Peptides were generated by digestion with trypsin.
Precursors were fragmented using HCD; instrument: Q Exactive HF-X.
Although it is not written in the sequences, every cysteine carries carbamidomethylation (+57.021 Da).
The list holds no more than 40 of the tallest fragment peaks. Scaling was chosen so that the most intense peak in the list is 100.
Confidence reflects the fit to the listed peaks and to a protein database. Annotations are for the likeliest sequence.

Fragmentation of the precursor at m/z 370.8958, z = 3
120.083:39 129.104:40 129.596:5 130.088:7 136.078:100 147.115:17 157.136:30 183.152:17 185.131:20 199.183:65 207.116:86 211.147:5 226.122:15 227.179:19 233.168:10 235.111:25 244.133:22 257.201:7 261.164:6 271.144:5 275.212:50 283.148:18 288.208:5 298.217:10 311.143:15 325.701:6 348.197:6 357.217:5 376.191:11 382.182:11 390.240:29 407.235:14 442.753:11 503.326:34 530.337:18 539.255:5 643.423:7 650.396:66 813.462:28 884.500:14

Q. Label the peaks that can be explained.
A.
120.083  imm F
129.104  y1-H2O
129.596  y2-NH3²⁺
130.088  y1-NH3
136.078  imm Y
147.115  y1
157.136  int. LA-CO
185.131  int. LA
199.183  a2
207.116  int. AY-CO
227.179  b2
233.168  int. FI-CO
235.111  int. AY
244.133  int. DK
257.201  y2-H2O
261.164  int. FI
275.212  y2
283.148  int. YF-CO
298.217  b3
311.143  int. YF
325.701  y5²⁺
348.197  int. LAY
357.217  int. IDK
376.191  int. FID
382.182  int. AYF
390.240  y3
407.235  y6²⁺
442.753  y7²⁺
503.326  y4
539.255  int. YFID
650.396  y5
813.462  y6
884.500  y7

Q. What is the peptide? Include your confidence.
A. LLAYFIDKK
ID confidence: high
Close rivals: none found

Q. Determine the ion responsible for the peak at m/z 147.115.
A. Ion y1 is the peak at m/z 147.115: the last residue (K), charge 1+.